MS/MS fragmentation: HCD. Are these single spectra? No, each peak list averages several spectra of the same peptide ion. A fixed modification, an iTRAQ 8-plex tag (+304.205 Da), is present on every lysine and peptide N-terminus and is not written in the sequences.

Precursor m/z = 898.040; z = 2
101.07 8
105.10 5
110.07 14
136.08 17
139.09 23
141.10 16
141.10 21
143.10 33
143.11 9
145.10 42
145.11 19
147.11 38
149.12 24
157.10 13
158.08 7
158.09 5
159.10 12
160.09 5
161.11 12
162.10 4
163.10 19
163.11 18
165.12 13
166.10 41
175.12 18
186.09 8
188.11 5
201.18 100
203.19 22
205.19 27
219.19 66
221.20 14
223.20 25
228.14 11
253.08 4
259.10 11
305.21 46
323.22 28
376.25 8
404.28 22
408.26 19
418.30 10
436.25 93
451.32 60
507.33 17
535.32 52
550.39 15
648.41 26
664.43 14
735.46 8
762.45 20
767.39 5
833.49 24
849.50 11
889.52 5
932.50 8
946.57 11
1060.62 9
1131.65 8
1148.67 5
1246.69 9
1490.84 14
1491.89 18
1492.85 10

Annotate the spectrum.
451.32 = y1 +K, 550.39 = y2 +V, 664.43 = y3 +N, 436.25 = b1 +M, 535.32 = b2 +V, 648.41 = b3 +I, 762.45 = b4 +N, 833.49 = b5 +A, 946.57 = b6 +L, 1060.62 = b7 +N, 1131.65 = b8 +A, 408.26 = a1, 507.33 = a2, 305.21 = whole tag

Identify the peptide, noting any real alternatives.
MVINALNANVK, firm